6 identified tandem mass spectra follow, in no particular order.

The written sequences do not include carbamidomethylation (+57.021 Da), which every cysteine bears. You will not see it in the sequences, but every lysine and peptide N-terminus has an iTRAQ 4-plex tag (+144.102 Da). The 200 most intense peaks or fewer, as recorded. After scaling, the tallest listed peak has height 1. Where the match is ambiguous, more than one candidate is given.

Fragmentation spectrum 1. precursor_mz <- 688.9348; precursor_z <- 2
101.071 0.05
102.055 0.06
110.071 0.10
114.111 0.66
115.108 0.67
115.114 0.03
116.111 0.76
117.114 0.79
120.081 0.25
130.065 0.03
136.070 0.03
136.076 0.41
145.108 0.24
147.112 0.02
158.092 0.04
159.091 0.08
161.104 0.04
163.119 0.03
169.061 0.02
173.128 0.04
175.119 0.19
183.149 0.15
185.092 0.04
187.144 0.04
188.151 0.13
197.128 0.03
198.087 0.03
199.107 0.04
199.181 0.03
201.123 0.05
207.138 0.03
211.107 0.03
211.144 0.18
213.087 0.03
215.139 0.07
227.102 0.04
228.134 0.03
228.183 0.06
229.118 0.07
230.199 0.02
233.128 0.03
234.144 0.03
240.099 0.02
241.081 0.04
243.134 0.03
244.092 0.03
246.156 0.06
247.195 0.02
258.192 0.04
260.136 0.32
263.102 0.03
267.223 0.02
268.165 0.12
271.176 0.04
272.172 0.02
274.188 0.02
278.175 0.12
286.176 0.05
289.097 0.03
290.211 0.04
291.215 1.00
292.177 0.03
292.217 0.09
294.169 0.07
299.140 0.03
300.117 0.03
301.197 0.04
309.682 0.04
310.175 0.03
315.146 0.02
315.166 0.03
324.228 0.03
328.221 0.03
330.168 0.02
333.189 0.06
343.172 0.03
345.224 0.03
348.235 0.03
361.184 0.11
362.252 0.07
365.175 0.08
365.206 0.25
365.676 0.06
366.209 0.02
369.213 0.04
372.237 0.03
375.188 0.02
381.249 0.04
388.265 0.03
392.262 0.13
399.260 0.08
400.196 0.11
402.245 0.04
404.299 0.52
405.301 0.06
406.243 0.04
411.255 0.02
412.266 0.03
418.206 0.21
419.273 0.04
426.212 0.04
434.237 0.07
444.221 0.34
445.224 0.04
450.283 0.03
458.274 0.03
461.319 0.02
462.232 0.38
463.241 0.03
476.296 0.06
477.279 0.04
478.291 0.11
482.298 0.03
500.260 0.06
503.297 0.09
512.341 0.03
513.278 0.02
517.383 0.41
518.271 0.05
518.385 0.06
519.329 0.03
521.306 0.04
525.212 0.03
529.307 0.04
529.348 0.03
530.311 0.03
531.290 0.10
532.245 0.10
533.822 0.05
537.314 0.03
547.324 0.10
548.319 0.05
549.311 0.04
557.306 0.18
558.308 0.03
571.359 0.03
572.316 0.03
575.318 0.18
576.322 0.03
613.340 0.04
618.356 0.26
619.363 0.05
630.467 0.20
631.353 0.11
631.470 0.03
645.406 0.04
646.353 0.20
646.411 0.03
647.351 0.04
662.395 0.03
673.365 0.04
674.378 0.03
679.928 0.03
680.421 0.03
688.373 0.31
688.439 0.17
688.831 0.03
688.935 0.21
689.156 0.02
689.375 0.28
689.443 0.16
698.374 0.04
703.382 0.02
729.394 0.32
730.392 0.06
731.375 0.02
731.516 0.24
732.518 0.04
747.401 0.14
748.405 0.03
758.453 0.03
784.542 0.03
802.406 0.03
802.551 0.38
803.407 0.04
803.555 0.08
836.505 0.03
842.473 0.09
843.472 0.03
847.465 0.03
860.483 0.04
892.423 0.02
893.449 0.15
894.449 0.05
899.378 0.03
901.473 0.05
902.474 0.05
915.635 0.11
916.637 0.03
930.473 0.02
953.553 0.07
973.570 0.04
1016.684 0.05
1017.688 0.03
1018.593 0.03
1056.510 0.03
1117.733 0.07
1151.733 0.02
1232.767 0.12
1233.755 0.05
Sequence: DTTIATILLK
Confidence: 99%
Competing matches: n/a
Stretches of unproven order: none
Peak labels:
tag reporter 114.111
tag reporter 115.108
tag reporter 115.114
tag reporter 116.111
tag reporter 117.114
tag ion 145.108
int(TI-28) 187.144
int(TI-18) 197.128
int(TI) 215.139
b1 260.136
int(TIA-18) 268.165
y1-17 274.188
int(TIA) 286.176
y1 291.215
y1 13C 292.217
int(TIL) 328.221
a2 333.189
b2-18 343.172
b2 361.184
int(IATI) 399.260
y2 404.299
y2 13C 405.301
a3 434.237
b3-18 444.221
b3-18 13C 445.224
b3 462.232
y3 517.383
y3 13C 518.385
a4 547.324
b4-18 557.306
b4-18 13C 558.308
b4 575.318
b4 13C 576.322
a5 618.356
a5 13C 619.363
y4 630.467
y4 13C 631.470
b5 646.353
b5 13C 647.351
precursor-18^2 679.928
precursor-17^2 680.421
precursor^2 688.935
precursor^2 13C 689.443
b6-18 729.394
b6-18 13C 730.392
y5 731.516
y5 13C 732.518
b6 747.401
b6 13C 748.405
y6-18 784.542
y6 802.551
y6 13C 803.555
b7-18 842.473
b7-18 13C 843.472
b7 860.483
y7 915.635
y7 13C 916.637
b8 973.570
y8 1016.684
y8 13C 1017.688
y9 1117.733

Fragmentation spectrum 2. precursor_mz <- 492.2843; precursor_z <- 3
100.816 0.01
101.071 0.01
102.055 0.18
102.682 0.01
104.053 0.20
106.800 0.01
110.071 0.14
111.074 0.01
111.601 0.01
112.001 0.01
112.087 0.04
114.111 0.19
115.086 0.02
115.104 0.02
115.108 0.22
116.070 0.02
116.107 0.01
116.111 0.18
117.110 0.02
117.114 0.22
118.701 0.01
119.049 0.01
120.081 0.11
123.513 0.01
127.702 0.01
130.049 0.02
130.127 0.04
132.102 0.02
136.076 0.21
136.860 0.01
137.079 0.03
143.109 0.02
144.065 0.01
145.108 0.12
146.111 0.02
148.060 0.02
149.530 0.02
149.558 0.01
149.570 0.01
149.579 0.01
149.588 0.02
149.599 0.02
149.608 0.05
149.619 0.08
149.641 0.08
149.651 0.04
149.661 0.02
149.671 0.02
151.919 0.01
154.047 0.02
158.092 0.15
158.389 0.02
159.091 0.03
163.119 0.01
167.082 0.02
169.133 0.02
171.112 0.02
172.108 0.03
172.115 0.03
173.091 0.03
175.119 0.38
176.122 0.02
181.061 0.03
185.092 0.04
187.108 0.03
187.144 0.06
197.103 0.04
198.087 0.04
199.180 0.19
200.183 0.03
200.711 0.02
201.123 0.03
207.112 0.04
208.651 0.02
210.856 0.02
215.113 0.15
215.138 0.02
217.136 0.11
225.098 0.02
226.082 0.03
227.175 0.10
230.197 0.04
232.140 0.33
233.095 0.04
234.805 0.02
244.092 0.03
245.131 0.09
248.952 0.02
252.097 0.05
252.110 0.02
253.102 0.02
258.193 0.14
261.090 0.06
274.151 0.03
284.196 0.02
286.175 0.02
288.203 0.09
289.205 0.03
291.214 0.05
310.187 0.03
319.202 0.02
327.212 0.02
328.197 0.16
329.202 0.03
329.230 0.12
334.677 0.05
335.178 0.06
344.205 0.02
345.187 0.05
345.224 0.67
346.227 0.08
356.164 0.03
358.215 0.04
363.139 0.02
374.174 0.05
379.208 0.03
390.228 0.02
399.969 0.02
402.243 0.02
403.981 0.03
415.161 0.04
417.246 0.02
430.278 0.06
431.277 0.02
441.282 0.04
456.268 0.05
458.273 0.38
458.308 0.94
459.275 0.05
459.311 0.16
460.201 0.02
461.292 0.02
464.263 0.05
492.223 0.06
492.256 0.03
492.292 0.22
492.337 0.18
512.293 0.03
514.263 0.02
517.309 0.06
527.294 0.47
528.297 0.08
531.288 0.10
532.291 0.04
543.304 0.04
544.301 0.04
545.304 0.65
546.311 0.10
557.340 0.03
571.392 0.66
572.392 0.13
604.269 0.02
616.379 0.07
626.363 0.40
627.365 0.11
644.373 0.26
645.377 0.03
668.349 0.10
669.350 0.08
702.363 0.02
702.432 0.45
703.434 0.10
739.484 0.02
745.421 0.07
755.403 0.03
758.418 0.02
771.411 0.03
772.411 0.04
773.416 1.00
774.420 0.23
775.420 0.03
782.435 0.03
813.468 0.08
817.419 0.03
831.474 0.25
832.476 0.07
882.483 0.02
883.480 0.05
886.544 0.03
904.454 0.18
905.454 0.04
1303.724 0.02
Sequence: IAESVEMLILGR
Confidence: 99%
Competing matches: n/a
Stretches of unproven order: none
Peak labels:
imm E 102.055
imm M 104.053
imm R-17 112.087
tag reporter 114.111
tag reporter 115.104
tag reporter 115.108
tag reporter 116.107
tag reporter 116.111
tag reporter 117.110
tag reporter 117.114
tag ion 145.108
tag ion 13C 146.111
y1-17 158.092
int(LG) 171.112
y1 175.119
y1 13C 176.122
int(SV) 187.108
int(LI-28) 199.180
int(LI-28) 13C 200.183
y2-17 215.113
int(ML-28) 217.136
int(LI) 227.175
a1 230.197
y2 232.140
int(EM-28) 233.095
int(ML) 245.131
b1 258.193
int(EM) 261.090
int(ILG) 284.196
y3-18 327.212
y3-17 328.197
y3-17 13C 329.202
b2 329.230
y3 345.224
y3 13C 346.227
int(EML-18) 356.164
int(MLI) 358.215
int(EML) 374.174
a3 430.278
a3 13C 431.277
y4-17 441.282
b3 458.273
y4 458.308
b3 13C 459.275
y4 13C 459.311
a4 517.309
b4-18 527.294
b4-18 13C 528.297
b4 545.304
b4 13C 546.311
y5 571.392
y5 13C 572.392
a5 616.379
b5-18 626.363
b5-18 13C 627.365
b5 644.373
b5 13C 645.377
y6 702.432
y6 13C 703.434
a6 745.421
b6-18 755.403
b6 773.416
b6 13C 774.420
b6 13C2 775.420
y7-18 813.468
y7 831.474
y7 13C 832.476
b7 904.454
b7 13C 905.454

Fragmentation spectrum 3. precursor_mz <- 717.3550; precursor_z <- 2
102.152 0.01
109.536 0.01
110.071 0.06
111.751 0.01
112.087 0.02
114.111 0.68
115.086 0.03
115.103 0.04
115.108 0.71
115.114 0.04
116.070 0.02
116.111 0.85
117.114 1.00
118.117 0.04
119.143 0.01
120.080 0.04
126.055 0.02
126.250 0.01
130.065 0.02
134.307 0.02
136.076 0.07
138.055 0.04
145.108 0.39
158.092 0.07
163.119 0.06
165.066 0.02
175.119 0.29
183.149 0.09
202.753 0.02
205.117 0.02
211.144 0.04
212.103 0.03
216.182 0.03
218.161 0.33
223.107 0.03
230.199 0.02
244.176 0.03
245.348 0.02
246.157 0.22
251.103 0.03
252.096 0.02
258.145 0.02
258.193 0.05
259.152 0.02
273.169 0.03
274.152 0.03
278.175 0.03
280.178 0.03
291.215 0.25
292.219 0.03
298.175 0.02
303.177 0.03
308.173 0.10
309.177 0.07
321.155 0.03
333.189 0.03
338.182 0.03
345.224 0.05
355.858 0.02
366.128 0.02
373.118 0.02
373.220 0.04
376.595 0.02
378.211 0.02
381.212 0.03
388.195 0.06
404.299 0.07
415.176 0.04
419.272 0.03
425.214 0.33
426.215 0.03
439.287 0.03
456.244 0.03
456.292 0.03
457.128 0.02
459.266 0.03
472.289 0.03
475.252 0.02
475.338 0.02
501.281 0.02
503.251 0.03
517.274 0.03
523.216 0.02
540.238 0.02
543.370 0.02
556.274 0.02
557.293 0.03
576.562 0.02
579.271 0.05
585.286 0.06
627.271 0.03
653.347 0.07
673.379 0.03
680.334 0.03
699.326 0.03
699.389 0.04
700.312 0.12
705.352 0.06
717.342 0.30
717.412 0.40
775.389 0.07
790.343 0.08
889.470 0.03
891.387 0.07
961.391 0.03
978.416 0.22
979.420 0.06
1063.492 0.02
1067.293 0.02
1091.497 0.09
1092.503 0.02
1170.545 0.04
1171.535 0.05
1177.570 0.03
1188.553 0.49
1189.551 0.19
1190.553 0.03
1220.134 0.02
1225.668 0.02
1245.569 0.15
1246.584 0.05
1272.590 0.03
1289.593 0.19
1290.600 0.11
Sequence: TPISTYSDSYR
Confidence: 99%
Competing matches: n/a
Stretches of unproven order: none
Peak labels:
imm R-17 112.087
tag reporter 114.111
tag reporter 115.103
tag reporter 115.108
tag reporter 115.114
tag reporter 116.111
tag reporter 117.114
tag reporter 13C 118.117
imm Y 136.076
tag ion 145.108
y1-17 158.092
y1 175.119
int(PI-28) 183.149
int(PI) 211.144
a1 218.161
int(YS-28) 223.107
b1 246.157
int(YS) 251.103
int(PIS) 298.175
y2-17 321.155
y2 338.182
int(YSD) 366.128
y3 425.214
y3 13C 426.215
b3 456.292
y4-17 523.216
y4 540.238
y5 627.271
y6 790.343
y7 891.387
y8-17 961.391
y8 978.416
y8 13C 979.420
y9 1091.497
y9 13C 1092.503
y10-18 1170.545
y10-17 1171.535
y10 1188.553
y10 13C 1189.551
y10 13C2 1190.553

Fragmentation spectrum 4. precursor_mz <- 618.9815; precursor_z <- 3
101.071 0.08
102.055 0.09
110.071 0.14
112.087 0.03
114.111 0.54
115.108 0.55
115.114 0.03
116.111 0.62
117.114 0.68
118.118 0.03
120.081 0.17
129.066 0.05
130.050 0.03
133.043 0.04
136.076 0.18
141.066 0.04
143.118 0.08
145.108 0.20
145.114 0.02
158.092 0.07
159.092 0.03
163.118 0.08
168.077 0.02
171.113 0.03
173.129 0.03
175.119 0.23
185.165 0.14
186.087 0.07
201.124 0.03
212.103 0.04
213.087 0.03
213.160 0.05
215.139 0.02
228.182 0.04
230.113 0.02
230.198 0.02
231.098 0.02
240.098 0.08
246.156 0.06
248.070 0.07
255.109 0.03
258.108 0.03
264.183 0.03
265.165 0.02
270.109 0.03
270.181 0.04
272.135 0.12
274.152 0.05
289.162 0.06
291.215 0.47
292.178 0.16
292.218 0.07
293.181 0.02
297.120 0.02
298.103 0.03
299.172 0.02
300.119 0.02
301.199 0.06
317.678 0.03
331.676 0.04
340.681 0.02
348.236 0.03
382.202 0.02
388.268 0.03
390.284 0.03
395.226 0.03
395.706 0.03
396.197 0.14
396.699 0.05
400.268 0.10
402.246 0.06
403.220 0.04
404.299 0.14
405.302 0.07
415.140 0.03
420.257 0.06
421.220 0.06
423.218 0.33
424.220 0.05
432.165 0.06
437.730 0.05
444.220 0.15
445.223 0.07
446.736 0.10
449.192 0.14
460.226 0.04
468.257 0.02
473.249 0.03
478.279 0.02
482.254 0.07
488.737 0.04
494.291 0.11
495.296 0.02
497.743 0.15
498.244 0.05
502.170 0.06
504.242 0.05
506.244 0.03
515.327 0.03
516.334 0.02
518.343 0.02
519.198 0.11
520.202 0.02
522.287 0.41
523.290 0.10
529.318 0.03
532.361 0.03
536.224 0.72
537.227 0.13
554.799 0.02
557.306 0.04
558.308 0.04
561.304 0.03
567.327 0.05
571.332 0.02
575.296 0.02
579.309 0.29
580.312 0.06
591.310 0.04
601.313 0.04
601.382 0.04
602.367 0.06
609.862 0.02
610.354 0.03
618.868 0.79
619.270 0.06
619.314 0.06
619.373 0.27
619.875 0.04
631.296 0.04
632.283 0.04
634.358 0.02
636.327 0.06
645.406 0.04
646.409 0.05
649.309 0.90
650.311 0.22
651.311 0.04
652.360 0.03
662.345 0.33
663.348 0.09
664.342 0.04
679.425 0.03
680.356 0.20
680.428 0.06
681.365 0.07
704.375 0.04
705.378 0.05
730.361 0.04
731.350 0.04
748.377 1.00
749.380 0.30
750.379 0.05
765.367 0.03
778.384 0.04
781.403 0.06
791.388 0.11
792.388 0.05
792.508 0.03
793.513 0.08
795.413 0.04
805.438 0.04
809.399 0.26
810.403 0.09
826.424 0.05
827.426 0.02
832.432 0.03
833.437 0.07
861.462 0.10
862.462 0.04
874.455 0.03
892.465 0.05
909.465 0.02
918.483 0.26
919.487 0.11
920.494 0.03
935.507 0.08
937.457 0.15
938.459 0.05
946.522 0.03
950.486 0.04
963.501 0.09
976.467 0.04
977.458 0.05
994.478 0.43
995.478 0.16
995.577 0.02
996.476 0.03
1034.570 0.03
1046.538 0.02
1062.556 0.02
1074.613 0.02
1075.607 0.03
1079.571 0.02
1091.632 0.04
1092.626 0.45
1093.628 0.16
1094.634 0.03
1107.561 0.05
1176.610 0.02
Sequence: FMVGTEQGIVISCNR
Confidence: 99%
Competing matches: n/a
Stretches of unproven order: none
Peak labels:
imm Q 101.071
imm E 102.055
imm R-17 112.087
tag reporter 114.111
tag reporter 115.108
tag reporter 115.114
tag reporter 116.111
tag reporter 117.114
tag reporter 13C 118.118
imm F 120.081
imm C(cam) 133.043
int(GI-28) 143.118
tag ion 145.108
y1-17 158.092
int(GI) 171.113
int(IS-28) 173.129
y1 175.119
int(IV-28) 185.165
int(QG) 186.087
int(IS) 201.124
int(TE-18) 213.087
int(IV) 213.160
int(EQ-28) 230.113
int(TE) 231.098
int(EQ-18) 240.098
int(SC) 248.070
int(EQ) 258.108
a1 264.183
int(GIV) 270.181
y2-17 272.135
y2 289.162
b1 292.178
b1 13C 293.181
int(QGI) 299.172
a2 395.226
b2 423.218
b2 13C 424.220
y3-17 432.165
y12^3 445.223
y3 449.192
int(VISC) 460.226
a3 494.291
a3 13C 495.296
y4-17 519.198
y4-17 13C 520.202
b3 522.287
b3 13C 523.290
y4 536.224
y4 13C 537.227
b4 579.309
b4 13C 580.312
y5-18 631.296
y5-17 632.283
y5 649.309
y5 13C 650.311
y5 13C2 651.311
a5 652.360
b5-18 662.345
b5-18 13C 663.348
b5 680.356
b5 13C 681.365
y6-18 730.361
y6-17 731.350
y6 748.377
y6 13C 749.380
y6 13C2 750.379
a6 781.403
b6-18 791.388
b6-18 13C 792.388
b6 809.399
b6 13C 810.403
y7 861.462
y7 13C 862.462
a7 909.465
y8 918.483
y8 13C 919.487
y8 13C2 920.494
b7 937.457
b7 13C 938.459
b8-18 976.467
b8-17 977.458
b8 994.478
b8 13C 995.478
b8 13C2 996.476
y9 1046.538
a9 1079.571
b9 1107.561

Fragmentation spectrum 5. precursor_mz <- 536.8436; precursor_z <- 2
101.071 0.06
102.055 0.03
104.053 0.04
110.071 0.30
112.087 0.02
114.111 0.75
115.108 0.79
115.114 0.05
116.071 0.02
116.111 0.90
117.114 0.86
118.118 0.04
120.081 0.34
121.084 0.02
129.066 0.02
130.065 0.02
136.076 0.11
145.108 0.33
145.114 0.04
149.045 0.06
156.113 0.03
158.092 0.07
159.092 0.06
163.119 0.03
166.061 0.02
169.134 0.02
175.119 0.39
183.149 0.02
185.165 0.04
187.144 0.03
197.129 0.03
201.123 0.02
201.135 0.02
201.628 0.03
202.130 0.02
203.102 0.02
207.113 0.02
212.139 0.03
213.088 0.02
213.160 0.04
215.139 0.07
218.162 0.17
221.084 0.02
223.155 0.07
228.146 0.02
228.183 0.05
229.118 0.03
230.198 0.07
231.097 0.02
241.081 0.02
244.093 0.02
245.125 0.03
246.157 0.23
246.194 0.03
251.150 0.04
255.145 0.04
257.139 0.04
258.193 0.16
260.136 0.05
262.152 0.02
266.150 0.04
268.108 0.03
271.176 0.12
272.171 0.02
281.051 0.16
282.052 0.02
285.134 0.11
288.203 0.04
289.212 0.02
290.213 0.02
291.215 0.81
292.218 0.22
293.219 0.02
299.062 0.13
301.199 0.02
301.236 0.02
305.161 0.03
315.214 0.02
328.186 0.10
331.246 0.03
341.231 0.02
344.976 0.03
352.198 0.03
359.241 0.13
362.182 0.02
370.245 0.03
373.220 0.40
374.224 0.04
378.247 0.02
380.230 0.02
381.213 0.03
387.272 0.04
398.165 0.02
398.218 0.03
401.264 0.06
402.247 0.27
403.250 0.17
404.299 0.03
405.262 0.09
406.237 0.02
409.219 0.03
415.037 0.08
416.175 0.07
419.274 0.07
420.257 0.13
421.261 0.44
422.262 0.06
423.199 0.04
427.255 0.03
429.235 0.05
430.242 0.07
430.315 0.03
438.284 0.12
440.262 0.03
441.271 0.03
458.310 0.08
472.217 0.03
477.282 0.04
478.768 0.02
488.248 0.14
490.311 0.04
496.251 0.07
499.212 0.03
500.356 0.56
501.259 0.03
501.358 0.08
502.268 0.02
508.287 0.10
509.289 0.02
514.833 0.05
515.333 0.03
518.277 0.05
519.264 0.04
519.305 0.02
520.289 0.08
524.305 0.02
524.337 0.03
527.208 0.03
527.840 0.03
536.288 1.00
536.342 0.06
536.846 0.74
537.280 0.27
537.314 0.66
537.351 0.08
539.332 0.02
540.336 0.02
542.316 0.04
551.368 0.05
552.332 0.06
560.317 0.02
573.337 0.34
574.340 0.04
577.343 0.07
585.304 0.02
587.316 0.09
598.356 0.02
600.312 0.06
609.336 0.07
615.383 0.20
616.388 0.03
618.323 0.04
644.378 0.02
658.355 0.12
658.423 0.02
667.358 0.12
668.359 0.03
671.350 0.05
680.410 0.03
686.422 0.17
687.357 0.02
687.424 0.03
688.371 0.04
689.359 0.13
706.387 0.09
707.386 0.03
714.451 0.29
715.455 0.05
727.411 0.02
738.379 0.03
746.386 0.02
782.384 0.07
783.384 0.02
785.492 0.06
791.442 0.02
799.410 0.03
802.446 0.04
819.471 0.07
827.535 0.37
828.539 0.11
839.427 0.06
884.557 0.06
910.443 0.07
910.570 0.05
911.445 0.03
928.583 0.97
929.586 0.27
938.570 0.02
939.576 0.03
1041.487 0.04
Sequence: TIVDLVLR
Confidence: 99%
Competing matches: n/a
Stretches of unproven order: none
Peak labels:
imm R-17 112.087
tag reporter 114.111
tag reporter 115.108
tag reporter 115.114
tag reporter 116.111
tag reporter 117.114
tag reporter 13C 118.118
tag ion 145.108
y1-17 158.092
y1 175.119
a1 218.162
b1 246.157
y2-17 271.176
y2 288.203
int(IVD) 328.186
a2 331.246
b2-18 341.231
b2 359.241
y3-17 370.245
y3 387.272
y7-18^2 405.262
int(VDLV) 427.255
a3 430.315
int(IVDL) 441.271
b3 458.310
y4 500.356
y4 13C 501.358
precursor-18^2 527.840
precursor^2 536.846
precursor^2 13C 537.351
b4 573.337
b4 13C 574.340
y5-17 598.356
y5 615.383
y5 13C 616.388
a5 658.423
b5 686.422
b5 13C 687.424
y6 714.451
y6 13C 715.455
b6 785.492
y7 827.535
y7 13C 828.539

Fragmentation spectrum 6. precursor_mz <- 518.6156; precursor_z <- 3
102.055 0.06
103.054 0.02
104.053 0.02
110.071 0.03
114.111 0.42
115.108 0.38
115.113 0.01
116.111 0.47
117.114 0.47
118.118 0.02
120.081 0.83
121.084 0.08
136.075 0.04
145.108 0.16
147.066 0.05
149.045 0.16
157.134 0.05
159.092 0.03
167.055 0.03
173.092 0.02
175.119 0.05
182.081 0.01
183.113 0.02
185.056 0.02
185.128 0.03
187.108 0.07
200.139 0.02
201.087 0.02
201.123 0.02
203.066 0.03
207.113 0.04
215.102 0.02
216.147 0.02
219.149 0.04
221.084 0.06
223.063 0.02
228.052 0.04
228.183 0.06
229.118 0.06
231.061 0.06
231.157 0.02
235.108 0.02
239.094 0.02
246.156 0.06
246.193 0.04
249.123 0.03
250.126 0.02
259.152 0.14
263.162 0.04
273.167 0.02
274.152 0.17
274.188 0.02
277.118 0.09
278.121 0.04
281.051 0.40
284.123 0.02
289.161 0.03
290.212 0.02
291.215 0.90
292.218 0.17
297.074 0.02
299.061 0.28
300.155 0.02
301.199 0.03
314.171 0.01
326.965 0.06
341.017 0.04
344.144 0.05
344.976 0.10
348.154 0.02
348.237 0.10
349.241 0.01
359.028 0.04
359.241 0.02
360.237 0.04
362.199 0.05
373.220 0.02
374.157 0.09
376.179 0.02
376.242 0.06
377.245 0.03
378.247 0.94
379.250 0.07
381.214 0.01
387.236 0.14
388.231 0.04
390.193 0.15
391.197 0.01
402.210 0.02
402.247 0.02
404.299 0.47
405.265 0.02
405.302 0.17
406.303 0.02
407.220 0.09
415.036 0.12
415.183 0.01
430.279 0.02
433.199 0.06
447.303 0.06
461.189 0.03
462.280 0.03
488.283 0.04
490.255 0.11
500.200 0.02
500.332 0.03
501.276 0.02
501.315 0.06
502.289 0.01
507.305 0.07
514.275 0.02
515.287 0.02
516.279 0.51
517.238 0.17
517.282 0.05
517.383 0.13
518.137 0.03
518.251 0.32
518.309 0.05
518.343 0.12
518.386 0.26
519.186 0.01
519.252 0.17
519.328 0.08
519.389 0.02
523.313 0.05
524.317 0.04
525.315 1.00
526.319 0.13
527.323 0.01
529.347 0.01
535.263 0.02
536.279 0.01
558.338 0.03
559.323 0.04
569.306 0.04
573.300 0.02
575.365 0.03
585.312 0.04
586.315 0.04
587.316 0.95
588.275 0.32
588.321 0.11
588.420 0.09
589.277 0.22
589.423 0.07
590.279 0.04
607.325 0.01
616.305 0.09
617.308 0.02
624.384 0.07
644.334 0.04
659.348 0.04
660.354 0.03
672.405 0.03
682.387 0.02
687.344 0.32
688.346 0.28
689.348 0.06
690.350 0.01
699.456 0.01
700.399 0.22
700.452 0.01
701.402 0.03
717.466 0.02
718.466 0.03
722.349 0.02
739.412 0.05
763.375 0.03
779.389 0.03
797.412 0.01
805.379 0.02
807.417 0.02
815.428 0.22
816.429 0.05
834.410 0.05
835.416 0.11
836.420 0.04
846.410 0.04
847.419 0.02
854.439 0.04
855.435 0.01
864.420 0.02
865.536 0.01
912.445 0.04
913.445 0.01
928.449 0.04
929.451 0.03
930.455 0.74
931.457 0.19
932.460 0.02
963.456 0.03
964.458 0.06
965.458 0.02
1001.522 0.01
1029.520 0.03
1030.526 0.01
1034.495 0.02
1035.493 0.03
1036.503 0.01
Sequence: ELEALDDVFSK
Confidence: 99%
Competing matches: n/a
Stretches of unproven order: none
Peak labels:
imm E 102.055
tag reporter 114.111
tag reporter 115.108
tag reporter 115.113
tag reporter 116.111
tag reporter 117.114
tag reporter 13C 118.118
imm F 120.081
imm F 13C 121.084
tag ion 145.108
int(AL-28) 157.134
int(EA-28) 173.092
int(AL) 185.128
int(DV-28) 187.108
int(EA) 201.087
int(LD-28) 201.123
int(DD-28) 203.066
int(FS-28) 207.113
int(DV) 215.102
int(LD) 229.118
int(DD) 231.061
int(FS) 235.108
a1 246.156
y3^2 263.162
b1 274.152
y1-17 274.188
y1 291.215
y1 13C 292.218
int(ALD) 300.155
int(LEA) 314.171
int(LDD) 344.144
a2 359.241
y2-18 360.237
y2 378.247
y2 13C 379.250
b2 387.236
int(ALDD) 415.183
a3 488.283
y3-18 507.305
b3 516.279
b3 13C 517.282
y3 525.315
y3 13C 526.319
y3 13C2 527.323
a4 559.323
b4-18 569.306
b4 587.316
b4 13C 588.321
y4 624.384
a5 672.405
b5-18 682.387
b5 700.399
b5 13C 701.402
y5 739.412
b6-18 797.412
b6 815.428
b6 13C 816.429
y6 854.439
y6 13C 855.435
b7-18 912.445
b7-18 13C 913.445
b7 930.455
b7 13C 931.457
b7 13C2 932.460
a8 1001.522
b8 1029.520
b8 13C 1030.526

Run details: Taxonomy: Mus musculus. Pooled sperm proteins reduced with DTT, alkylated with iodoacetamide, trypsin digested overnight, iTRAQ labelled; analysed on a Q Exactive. Recorded for this sample: material: sperm; itraq mix: Cmtm4 knockout and wild type. Proteolysis was carried out with trypsin. The measurements were made on Q Exactive.